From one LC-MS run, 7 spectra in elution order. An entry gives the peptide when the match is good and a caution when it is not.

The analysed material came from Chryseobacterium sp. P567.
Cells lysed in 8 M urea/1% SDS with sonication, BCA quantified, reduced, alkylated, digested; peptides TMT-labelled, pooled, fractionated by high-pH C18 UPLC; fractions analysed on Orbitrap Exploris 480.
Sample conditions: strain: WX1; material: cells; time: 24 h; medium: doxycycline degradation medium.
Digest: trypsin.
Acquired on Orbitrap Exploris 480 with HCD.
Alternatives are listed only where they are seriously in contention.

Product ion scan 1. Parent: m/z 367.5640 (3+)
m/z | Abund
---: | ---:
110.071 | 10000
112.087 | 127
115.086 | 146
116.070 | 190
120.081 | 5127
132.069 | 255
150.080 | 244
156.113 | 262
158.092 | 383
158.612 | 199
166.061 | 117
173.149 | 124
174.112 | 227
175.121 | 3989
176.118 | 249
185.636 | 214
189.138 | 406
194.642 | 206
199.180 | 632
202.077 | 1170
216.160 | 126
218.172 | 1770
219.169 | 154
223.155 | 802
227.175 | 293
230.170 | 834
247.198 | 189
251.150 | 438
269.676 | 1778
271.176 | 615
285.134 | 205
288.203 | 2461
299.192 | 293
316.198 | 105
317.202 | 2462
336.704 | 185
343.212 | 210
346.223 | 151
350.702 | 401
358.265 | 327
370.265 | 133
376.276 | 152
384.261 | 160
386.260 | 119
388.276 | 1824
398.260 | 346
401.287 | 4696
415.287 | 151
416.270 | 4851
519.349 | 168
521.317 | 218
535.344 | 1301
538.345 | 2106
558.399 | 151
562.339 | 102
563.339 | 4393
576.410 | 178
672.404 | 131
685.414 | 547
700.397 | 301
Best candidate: [+229.1629]-SVFHIIR
P(correct): 99%
Molecular formula: C49[13C]4H86N13[15N]O11
Intensity explained: 86%
Cleavages seen: 6 of 6
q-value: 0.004
Annotation:
110.071,imm H
112.087,imm R-NH3
120.081,imm F
158.092,y1-NH3
175.121,y1
199.180,II-CO internal
223.155,HI-CO internal
227.175,II internal
230.170,intact tag
251.150,HI internal
269.676,y4 2+
271.176,y2-NH3
285.134,FH internal
288.203,y2
317.202,b1
343.212,y5 2+
350.702,b4 2+
384.261,y3-NH3
388.276,a2
398.260,b2-H2O
401.287,y3
416.270,b2
521.317,y4-NH3
535.344,a3
538.345,y4
563.339,b3
672.404,a4
685.414,y5
700.397,b4

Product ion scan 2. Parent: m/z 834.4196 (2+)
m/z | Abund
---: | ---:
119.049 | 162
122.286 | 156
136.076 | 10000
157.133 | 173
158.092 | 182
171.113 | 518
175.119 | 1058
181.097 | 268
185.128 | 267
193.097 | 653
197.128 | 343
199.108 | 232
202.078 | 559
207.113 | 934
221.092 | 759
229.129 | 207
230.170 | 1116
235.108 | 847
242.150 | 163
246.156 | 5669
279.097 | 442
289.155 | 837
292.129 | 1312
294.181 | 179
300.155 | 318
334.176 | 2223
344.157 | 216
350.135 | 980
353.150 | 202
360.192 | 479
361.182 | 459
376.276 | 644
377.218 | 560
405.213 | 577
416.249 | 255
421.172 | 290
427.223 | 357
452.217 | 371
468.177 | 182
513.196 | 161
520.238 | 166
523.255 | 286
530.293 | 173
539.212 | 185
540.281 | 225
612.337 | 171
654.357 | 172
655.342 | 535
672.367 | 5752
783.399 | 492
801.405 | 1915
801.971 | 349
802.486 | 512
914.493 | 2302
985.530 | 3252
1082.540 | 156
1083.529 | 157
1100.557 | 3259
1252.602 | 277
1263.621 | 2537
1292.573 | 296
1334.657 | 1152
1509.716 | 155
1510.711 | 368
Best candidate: LGYAYDALEPTIDAR
P(correct): 99%
Molecular formula: C75H114N18O25
Intensity explained: 85%
Cleavages seen: 11 of 14
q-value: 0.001
Annotation:
136.076,imm Y
157.133,AL-CO internal
158.092,y1-NH3
171.113,b2
175.119,y1
181.097,PT-H2O internal
185.128,AL internal
193.097,GY-CO internal
199.108,PT internal
207.113,YA-CO internal
221.092,GY internal
229.129,y2-NH3
235.108,YA internal
246.156,y2
279.097,YD internal
292.129,GYA internal
300.155,DAL internal
334.176,b3
344.157,y3-NH3
350.135,AYD internal
361.182,y3
377.218,a4
405.213,b4
421.172,AYDA internal
513.196,YAYD internal
654.357,y6-H2O
655.342,y6-NH3
672.367,y6
783.399,y7-H2O
801.405,y7
914.493,y8
985.530,y9
1082.540,y10-H2O
1083.529,y10-NH3
1100.557,y10
1263.621,y11
1334.657,y12

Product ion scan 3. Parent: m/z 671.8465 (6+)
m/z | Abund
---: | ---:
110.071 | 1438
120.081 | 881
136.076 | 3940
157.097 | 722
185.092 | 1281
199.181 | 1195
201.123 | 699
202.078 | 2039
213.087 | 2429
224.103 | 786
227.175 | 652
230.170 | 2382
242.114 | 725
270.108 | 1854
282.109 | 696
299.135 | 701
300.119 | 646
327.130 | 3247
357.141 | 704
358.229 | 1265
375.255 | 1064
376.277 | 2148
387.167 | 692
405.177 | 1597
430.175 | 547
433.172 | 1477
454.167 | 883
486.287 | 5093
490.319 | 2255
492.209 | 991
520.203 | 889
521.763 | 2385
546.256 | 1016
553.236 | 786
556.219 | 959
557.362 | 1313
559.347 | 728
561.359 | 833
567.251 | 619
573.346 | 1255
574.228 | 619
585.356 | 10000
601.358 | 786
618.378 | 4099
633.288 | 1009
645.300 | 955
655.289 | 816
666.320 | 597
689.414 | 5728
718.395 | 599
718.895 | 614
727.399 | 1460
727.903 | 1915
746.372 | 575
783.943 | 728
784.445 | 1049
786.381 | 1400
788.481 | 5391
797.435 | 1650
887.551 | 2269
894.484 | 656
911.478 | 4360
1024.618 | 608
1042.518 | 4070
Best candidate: [+229.1629]-QQVPDNMPSGMGSGVIISPDGYIISNN[+0.9840]HVVAGANK[+229.1629]
P(correct): 45%
Other candidates: [+229.1629]-QQVPDNMPSGMGSGVIISPDGYIISN[+0.9840]NHVVAGANK[+229.1629] (prob. 40%)
Positional isomers that this scan does not fully resolve.
Annotation for the first candidate:
110.071,imm H
136.076,imm Y
157.097,GV internal
185.092,PS internal
199.181,II-CO internal
201.123,IS internal
213.087,PD internal
224.103,PSG-H2O internal
227.175,II internal
230.170,intact tag
242.114,PSG internal
270.108,PDG internal
282.109,SPD-H2O internal
300.119,SPD internal
327.130,PDN internal
357.141,SPDG internal
358.229,b1
376.277,y1
430.175,NMPS internal
433.172,PDGY internal
454.167,SNN[+0.9840]H internal
486.287,b2
490.319,y2
546.256,PDGYI internal
557.362,a3
561.359,y3
585.356,b3
618.378,y4
689.414,y5
718.395,y12-H2O 2+
718.895,y12-NH3 2+
727.399,y12 2+
727.903,y12 2+ M+1
783.943,y13 2+
784.445,y13 2+ M+1
788.481,y6
797.435,b5
887.551,y7
911.478,b6
1024.618,y8
1042.518,b7

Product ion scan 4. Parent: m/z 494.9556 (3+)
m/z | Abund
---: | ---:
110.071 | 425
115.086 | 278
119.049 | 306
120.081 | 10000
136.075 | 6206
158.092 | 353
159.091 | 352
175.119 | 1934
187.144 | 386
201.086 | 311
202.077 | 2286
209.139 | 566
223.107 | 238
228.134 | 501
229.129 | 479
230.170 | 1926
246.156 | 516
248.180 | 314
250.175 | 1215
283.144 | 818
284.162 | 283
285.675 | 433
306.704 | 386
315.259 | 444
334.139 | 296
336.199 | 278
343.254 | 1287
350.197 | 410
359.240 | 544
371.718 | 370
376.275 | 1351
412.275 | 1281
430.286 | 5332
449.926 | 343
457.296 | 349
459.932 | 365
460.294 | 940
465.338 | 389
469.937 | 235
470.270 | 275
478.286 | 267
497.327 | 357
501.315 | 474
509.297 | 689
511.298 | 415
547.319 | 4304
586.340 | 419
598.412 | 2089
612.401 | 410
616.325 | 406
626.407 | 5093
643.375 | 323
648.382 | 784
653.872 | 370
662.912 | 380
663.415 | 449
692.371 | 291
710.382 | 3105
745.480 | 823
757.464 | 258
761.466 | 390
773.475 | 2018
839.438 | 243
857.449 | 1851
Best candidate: [+229.1629]-ISPVFYSTLAR
P(correct): 99%
Molecular formula: C67[13C]4H112N15[15N]O18
Intensity explained: 71%
Cleavages seen: 8 of 10
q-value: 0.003
Annotation:
120.081,imm F
136.075,imm Y
158.092,y1-NH3
175.119,y1
229.129,y2-NH3
230.170,intact tag
246.156,y2
284.162,SPV internal
315.259,a1
343.254,b1
359.240,y3
412.275,b2-H2O
430.286,b2
547.319,y5
598.412,a4
626.407,b4
692.371,y6-H2O
710.382,y6
745.480,a5
773.475,b5
839.438,y7-H2O
857.449,y7

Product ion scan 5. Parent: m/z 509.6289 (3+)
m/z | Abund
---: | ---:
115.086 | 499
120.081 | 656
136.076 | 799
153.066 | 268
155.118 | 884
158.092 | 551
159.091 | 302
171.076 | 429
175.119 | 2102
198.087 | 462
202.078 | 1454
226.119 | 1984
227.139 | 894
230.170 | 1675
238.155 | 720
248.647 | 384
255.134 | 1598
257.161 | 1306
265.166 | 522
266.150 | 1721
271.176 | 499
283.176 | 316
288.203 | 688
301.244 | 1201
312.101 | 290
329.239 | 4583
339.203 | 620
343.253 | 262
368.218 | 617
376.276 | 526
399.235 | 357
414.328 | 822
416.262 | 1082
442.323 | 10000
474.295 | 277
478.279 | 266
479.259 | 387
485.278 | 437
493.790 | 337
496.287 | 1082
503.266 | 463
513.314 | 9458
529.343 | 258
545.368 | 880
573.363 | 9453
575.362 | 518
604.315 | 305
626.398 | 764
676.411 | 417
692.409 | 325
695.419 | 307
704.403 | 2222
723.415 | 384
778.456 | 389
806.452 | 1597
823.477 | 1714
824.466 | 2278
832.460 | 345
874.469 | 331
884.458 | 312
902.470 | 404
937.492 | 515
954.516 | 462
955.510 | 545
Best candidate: [+229.1629]-VIMMQS[-18.0106]LPQIR
P(correct): 90%
Molecular formula: C65[13C]4H120N17[15N]O16S2
Intensity explained: 74%
Cleavages seen: 10 of 10
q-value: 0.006
Annotation:
158.092,y1-NH3
175.119,y1
198.087,QS[-18.0106] internal
226.119,PQ internal
230.170,intact tag
248.647,y4-NH3 2+
257.161,y4 2+
271.176,y2-NH3
288.203,y2
301.244,a1
329.239,b1
339.203,LPQ internal
399.235,y3-NH3
414.328,a2
416.262,y3
442.323,b2
496.287,y4-NH3
513.314,y4
545.368,a3
573.363,b3
626.398,y5
676.411,a4
695.419,y6
704.403,b4
806.452,y7-NH3
823.477,y7
832.460,b5
884.458,b6-NH3
937.492,y8-NH3
954.516,y8

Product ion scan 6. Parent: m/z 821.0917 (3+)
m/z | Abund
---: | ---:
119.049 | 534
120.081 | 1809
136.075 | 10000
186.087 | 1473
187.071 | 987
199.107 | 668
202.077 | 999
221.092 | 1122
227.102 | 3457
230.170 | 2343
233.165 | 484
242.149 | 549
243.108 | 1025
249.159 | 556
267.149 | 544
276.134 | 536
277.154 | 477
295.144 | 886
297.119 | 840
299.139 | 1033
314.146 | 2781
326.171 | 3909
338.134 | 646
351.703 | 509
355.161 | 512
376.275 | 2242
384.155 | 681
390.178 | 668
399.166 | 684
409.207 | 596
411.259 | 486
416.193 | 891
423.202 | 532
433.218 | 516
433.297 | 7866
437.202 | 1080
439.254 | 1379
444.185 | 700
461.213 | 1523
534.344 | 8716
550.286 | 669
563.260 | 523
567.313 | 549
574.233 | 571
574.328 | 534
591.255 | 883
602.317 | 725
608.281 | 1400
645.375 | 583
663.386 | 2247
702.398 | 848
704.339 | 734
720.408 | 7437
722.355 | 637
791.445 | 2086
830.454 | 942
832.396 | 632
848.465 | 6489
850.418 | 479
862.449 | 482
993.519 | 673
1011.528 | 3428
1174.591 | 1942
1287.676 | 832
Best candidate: ANQFFIQPEVLYYGAGETGK[+229.1629]
P(correct): 99%
Molecular formula: C112[13C]4H170N25[15N]O33
Intensity explained: 89%
Cleavages seen: 14 of 19
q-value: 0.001
Annotation:
120.081,imm F
136.075,imm Y
186.087,b2
187.071,GE internal
199.107,PE-CO internal
221.092,YG internal
227.102,PE internal
230.170,intact tag
242.149,IQ internal
243.108,NQ internal
249.159,LY-CO internal
267.149,FF-CO internal
276.134,QF internal
277.154,LY internal
295.144,FF internal
297.119,b3-NH3
314.146,b3
326.171,PEV internal
351.703,y5-H2O 2+
355.161,QPE internal
376.275,y1
384.155,YYG internal
390.178,NQF internal
423.202,QFF internal
433.218,a4
433.297,y2
439.254,PEVL internal
444.185,b4-NH3
461.213,b4
534.344,y3
591.255,b5-NH3
602.317,PEVLY internal
608.281,b5
645.375,y4-H2O
663.386,y4
702.398,y5-H2O
704.339,b6-NH3
720.408,y5
791.445,y6
830.454,y7-H2O
832.396,b7-NH3
848.465,y7
993.519,y8-H2O
1011.528,y8
1174.591,b10
1287.676,b11

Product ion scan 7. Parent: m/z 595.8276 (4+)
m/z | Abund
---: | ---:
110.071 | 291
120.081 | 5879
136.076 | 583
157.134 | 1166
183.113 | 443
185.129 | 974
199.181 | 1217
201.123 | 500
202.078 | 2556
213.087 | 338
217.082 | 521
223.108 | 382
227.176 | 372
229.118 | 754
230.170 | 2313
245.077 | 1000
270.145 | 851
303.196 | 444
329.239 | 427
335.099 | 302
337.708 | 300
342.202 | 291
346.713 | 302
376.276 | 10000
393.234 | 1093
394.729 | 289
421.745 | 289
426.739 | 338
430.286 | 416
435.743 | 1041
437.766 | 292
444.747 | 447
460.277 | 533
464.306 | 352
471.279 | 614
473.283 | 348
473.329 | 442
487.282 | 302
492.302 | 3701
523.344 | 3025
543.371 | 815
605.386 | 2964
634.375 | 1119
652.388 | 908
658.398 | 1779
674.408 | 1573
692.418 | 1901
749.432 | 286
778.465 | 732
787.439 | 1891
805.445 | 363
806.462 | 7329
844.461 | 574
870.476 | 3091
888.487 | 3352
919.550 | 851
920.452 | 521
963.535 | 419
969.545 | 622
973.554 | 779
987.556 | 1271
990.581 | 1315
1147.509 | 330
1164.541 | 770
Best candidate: [+229.1629]-YVISNIALIDEN[-17.0265]GNEFK[+229.1629]
P(correct): 45%
Other candidates: [+229.1629]-YVISNIALIDENGN[-17.0265]EFK[+229.1629] (prob. 25%)
Positional isomers that this scan does not fully resolve.
Annotation for the first candidate:
120.081,imm F
136.076,imm Y
157.134,IA-CO internal
183.113,IS-H2O internal
185.129,IA internal
199.181,LI-CO internal
201.123,IS internal
217.082,DE-CO internal
227.176,LI internal
229.118,ID internal
230.170,intact tag
245.077,DE internal
342.202,LID internal
376.276,y1
393.234,b1
464.306,a2
492.302,b2
523.344,y2
605.386,b3
634.375,y3-H2O
652.388,y3
674.408,b4-H2O
692.418,b4
778.465,a5
805.445,y5-H2O
806.462,b5
919.550,b6
973.554,b7-NH3
990.581,b7
1147.509,y8-NH3
1164.541,y8